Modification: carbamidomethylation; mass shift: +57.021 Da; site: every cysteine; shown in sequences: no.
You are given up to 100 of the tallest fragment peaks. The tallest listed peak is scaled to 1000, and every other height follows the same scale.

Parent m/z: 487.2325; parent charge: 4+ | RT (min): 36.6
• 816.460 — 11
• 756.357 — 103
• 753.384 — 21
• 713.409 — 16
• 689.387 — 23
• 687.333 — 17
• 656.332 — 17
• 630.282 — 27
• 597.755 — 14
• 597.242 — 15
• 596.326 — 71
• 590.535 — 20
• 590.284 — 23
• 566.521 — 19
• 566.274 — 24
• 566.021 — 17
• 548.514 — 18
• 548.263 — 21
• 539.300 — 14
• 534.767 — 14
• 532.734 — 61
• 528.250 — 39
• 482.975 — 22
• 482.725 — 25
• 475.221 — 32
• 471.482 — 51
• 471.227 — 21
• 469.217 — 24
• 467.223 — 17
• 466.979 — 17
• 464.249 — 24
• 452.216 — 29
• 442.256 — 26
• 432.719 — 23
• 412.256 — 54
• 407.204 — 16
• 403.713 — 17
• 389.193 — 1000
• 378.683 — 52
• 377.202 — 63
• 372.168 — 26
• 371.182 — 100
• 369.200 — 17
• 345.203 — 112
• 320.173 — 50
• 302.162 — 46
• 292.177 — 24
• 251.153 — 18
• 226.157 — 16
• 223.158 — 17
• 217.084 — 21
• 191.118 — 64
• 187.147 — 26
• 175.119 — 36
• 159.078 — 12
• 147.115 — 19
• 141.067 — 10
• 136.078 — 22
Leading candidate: GRKESEFDDEPKFM[Oxidation]SK
Estimated confidence: 0.90
Mods: oxidation on M14; Chemical formula: C83H128N22O30S; Error: +6.2 ppm; Bonds covered: 7 of 15; Taxon: Homo sapiens; Neutral mass: 1944.901 Da; Stretches of unproven order: G1-E6, F7-D8, F13-S15
Fragment matches: 147.115 -> y1 +K, 528.250 -> y4 +FM[Oxidation]S, 656.332 -> y5 +K, 753.384 -> y6 +P, 377.202 -> y6 2+, 630.282 -> y10 2+, 687.333 -> b6, 475.221 -> b8 2+ +FD, 532.734 -> b9 2+ +D, 464.249 -> y4-CH4SO, 345.203 -> y6-CH4SO 2+, 432.719 -> y7-H2O 2+, 471.227 -> precursor-CH4SO 4+, 482.725 -> precursor-H2O 4+, 482.975 -> precursor-NH3 4+

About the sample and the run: Species: Homo sapiens. Experimental condition: strain: HEK293T; material: cells. Protein digestion was performed with trypsin. The experiment used HCD for fragmentation.